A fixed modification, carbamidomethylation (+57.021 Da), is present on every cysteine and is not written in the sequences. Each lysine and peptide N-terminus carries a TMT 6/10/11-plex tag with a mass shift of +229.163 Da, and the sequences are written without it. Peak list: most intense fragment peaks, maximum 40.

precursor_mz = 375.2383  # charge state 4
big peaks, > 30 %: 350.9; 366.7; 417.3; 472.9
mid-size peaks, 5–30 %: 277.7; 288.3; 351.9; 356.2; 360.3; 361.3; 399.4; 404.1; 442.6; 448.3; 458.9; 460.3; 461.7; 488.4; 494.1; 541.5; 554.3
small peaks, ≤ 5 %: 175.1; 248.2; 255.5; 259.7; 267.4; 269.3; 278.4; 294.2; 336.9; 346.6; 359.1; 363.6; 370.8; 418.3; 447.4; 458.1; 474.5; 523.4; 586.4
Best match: KIPFHEIR - 99%
Modified residues: only the fixed ones | Mass error: +0.5 ppm | Bonds covered: 5 of 7 | Taxon: Paratrimastix pyriformis | Neutral mass: 1496.924 Da | Order not shown by the fragments: K1-I2, P3-F4
Peak assignments:
175.1  y1
277.7  y4(2+)
288.3  y2
350.9  b2(2+)
417.3  y3
418.3  y3 13C
472.9  b4(2+)
541.5  b5(2+)
554.3  y4

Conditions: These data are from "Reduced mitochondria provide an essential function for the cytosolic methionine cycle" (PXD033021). The sample was obtained from Paratrimastix pyriformis. Conditions of this sample: material: cells; tmt channels: differential centrifugation subcellular fractions (LOPIT). Proteins were proteolysed with trypsin. Fragmentation: CID; instrument: Orbitrap Fusion. Fragments were measured at unit resolution, so match them within 0.5 m/z.